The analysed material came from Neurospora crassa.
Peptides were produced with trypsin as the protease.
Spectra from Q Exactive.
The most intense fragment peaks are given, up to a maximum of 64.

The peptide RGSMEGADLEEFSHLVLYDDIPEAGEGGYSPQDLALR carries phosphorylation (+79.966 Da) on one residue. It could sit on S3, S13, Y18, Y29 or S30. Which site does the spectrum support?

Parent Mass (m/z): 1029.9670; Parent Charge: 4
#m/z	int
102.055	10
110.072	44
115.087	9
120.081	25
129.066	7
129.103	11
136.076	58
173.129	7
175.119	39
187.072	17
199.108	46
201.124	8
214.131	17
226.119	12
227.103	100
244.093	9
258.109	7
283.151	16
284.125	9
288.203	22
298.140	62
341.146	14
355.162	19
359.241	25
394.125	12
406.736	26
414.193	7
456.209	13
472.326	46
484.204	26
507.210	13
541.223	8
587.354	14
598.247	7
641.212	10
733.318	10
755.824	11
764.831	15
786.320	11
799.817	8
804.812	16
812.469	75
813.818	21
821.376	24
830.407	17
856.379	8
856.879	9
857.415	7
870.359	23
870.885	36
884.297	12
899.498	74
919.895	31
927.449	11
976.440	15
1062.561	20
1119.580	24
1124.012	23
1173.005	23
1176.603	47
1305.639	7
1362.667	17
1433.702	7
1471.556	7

The modification must be on S3, not on S13, to fit b5 at 641.212 and b8 at 884.297. The ion evidence from b14²⁺ at 813.818, b15²⁺ at 870.359 and b16²⁺ at 919.895 matches a modified S3 and not a modification on Y18. The fragment evidence, b16²⁺ at 919.895, y10 at 1119.580 and y11 at 1176.603, agrees with S3 but not with Y29. The site is S3, that is, RGS(+79.97)MEGADLEEFSHLVLYDDIPEAGEGGYSPQDLALR.

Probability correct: 99%
What each peak is: {"imm E": 102.055, "imm H": 110.072, "imm F": 120.081, "int(GA)": 129.066, "imm Y": 136.076, "y1": 175.119, "int(EG)": 187.072, "int(PE-CO)": 199.108, "b2": 214.131, "int(PQ)": 226.119, "int(PE)": 227.103, "int(QD)": 244.093, "int(EGA)": 258.109, "b3-H3PO4": 283.151, "y2": 288.203, "int(PEA)": 298.140, "int(PQD)": 341.146, "int(PEAG)": 355.162, "y3": 359.241, "int(YDD)": 394.125, "y7²⁺": 406.736, "b4-H3PO4": 414.193, "y4": 472.326, "int(PEAGE)": 484.204, "int(LYDD)": 507.210, "int(PEAGEG)": 541.223, "y5": 587.354, "b5": 641.212, "b14-H3PO4²⁺": 764.831, "b8-H3PO4": 786.320, "b14-H2O²⁺": 804.812, "y7": 812.469, "b14²⁺": 813.818, "b15-H3PO4²⁺": 821.376, "y16²⁺": 830.407, "b15²⁺": 870.359, "b8": 884.297, "y8": 899.498, "b16²⁺": 919.895, "b17-H3PO4²⁺": 927.449, "b17²⁺": 976.440, "y9": 1062.561, "y10": 1119.580, "b20-H3PO4²⁺": 1124.012, "b20²⁺": 1173.005, "y11": 1176.603, "y12": 1305.639, "y13": 1362.667, "y14": 1433.702, "b13-H2O": 1471.556}